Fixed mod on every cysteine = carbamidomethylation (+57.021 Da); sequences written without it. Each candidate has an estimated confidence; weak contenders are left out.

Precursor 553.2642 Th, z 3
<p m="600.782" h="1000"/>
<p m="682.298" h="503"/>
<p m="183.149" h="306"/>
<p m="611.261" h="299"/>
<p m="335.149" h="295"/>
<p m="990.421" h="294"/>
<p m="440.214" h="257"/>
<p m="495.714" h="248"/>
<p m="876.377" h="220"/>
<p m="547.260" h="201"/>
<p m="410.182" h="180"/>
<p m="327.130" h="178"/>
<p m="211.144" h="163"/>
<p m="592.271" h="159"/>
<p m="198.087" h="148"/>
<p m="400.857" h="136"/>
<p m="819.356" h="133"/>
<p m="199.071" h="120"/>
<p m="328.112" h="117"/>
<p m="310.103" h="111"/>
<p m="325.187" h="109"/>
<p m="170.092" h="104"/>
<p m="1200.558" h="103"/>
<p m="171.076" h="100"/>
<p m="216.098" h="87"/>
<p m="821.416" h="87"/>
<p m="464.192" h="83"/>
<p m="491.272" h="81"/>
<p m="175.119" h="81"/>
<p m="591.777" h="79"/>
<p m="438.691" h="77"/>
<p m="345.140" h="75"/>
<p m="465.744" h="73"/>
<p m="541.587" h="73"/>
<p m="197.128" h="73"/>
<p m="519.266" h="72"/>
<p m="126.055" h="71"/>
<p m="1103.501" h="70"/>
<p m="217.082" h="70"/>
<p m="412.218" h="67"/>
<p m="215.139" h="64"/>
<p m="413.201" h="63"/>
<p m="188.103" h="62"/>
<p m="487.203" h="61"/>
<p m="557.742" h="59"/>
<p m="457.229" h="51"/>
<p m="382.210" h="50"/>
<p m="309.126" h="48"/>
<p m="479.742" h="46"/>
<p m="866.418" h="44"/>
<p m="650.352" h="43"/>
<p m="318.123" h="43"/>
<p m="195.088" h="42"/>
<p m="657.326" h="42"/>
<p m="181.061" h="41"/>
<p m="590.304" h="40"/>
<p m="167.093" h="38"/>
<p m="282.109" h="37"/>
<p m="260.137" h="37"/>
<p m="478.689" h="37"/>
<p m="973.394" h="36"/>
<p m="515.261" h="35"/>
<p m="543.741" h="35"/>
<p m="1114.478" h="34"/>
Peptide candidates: {"QSEIPLNGHAFECR": "99%"}
PTMs: only the fixed ones; Elemental formula: C70H108N22O23S; Monoisotopic mass: 1656.7678 Da; Error: +1.8 ppm; Explained intensity: 82%; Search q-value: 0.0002; Organism: Caenorhabditis elegans; Neutral mass: 1656.771 Da; Order not shown by the fragments: Q1-S2
Explained peaks:
* 175.119 = y1
* 335.149 = y2
* 464.192 = y3
* 611.261 = y4
* 682.298 = y5
* 819.356 = y6
* 410.182 = y6(2+)
* 876.377 = y7
* 438.691 = y7(2+)
* 990.421 = y8
* 495.714 = y8(2+)
* 1103.501 = y9
* 1200.558 = y10
* 600.782 = y10(2+)
* 657.326 = y11(2+)
* 216.098 = b2
* 345.140 = b3
* 318.123 = y2-NH3
* 973.394 = y8-NH3
* 487.203 = y8-NH3(2+)
* 543.741 = y9-NH3(2+)
* 591.777 = y10-H2O(2+)
* 592.271 = y10-NH3(2+)
* 198.087 = b2-H2O
* 199.071 = b2-NH3
* 327.130 = b3-H2O
* 328.112 = b3-NH3
* 440.214 = b4-H2O
* 650.352 = b6-H2O
* 821.416 = b8-H2O
* 479.742 = b9-H2O(2+)
* 515.261 = b10-H2O(2+)
* 188.103 = a2
* 547.260 = parent-H2O(3+)
* 167.093 = internal GH-CO
* 183.149 = internal IP-CO
* 195.088 = internal GH
* 211.144 = internal IP
* 217.082 = internal SE
* 325.187 = internal PLN
* 382.210 = internal PLNG
* 519.266 = internal PLNGH
* 590.304 = internal PLNGHA

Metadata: In terms of species, the sample is from Caenorhabditis elegans. The sample: material: whole animals, neuronal proteins labelled by TurboID; genotype: pkc-1(nj3) loss of function; pan-neuronal TurboID; time: young adult; extract: streptavidin-enriched proteins, total peptides. The peptides come from proteins digested with trypsin. The mass spectrometer used was Q Exactive HF, with HCD as the fragmentation method.